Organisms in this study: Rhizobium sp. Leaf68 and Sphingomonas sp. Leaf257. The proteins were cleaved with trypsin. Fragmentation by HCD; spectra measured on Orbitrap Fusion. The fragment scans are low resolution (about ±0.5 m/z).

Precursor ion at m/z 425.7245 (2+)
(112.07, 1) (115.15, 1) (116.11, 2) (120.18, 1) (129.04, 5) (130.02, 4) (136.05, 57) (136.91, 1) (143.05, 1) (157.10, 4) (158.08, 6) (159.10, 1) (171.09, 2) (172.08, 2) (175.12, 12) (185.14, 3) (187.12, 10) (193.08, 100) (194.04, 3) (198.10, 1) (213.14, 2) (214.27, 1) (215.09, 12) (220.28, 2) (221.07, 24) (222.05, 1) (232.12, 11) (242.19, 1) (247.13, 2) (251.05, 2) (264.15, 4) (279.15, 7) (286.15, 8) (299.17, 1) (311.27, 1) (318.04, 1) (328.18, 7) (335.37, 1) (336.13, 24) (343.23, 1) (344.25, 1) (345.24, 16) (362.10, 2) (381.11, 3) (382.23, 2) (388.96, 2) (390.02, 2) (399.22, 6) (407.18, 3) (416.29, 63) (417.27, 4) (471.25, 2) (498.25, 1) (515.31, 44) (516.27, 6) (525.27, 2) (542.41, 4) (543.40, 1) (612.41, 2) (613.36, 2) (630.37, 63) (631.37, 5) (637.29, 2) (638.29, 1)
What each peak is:
imm Y: 136.05
y1-H2O: 157.10
y1-NH3: 158.08
y1: 175.12
a2: 193.08
y2-NH3: 215.09
b2: 221.07
y2: 232.12
y3-NH3: 328.18
b3: 336.13
y3: 345.24
y4-NH3: 399.22
a4: 407.18
y4: 416.29
y5: 515.31
y5 isotope: 516.27
y6-H2O: 612.41
y6-NH3: 613.36
y6: 630.37
y6 isotope: 631.37
Best match: GYDVALGR
Confidence: 0.99
Mods: none
Molecular formula: C37H59N11O12
Calculated mass: 849.4345 Da
Precursor error: -0.0 ppm
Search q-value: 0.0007
From protein: thioredoxin-dependent peroxiredoxin (N4G62_10335, A0ABU5LR53)
Location: 122-129
Precursor neutral mass: 849.434 Da
Residues whose order the peaks leave open: G1-Y2